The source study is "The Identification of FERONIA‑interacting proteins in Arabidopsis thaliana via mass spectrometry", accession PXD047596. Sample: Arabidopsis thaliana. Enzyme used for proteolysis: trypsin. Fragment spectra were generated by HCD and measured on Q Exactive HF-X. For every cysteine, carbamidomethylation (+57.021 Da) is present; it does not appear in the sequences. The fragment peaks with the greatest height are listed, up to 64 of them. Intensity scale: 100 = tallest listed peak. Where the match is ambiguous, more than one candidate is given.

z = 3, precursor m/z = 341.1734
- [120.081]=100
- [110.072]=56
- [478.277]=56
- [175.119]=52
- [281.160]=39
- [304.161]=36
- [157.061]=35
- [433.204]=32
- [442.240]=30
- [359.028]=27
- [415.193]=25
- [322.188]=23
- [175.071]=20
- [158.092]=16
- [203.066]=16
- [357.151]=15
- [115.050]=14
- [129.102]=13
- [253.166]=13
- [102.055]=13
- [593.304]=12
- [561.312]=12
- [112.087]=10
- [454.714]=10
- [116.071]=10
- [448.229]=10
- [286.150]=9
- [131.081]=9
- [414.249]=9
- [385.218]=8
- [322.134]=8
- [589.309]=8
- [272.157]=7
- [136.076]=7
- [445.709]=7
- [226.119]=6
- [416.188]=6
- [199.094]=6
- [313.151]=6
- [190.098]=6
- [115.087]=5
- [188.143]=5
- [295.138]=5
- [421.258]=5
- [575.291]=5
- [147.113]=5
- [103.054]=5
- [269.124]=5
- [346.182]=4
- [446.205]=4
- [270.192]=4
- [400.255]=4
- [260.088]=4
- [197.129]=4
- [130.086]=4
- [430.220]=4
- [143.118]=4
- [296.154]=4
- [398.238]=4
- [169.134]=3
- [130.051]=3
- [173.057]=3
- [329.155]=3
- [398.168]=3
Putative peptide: IRDGFEER - firm
Modified residues: none
Elemental formula: C43H68N14O15
Precursor neutral mass: 1020.498 Da
Fragment annotation: 102.055 is Imm-E | 112.087 is Imm-R-NH3 | 120.081 is Imm-F | 158.092 is y1-NH3 | 175.119 is y1 | 253.166 is b2-NH3 | 270.192 is b2 | 286.150 is y2-H2O | 304.161 is y2 | 329.155 is internal RDG | 385.218 is b3 | 414.249 is a4 | 415.193 is y3-H2O | 433.204 is y3 | 442.240 is b4 | 445.709 is y7-H2O++ | 446.205 is y7-NH3++ | 454.714 is y7++ | 561.312 is a5 | 589.309 is b5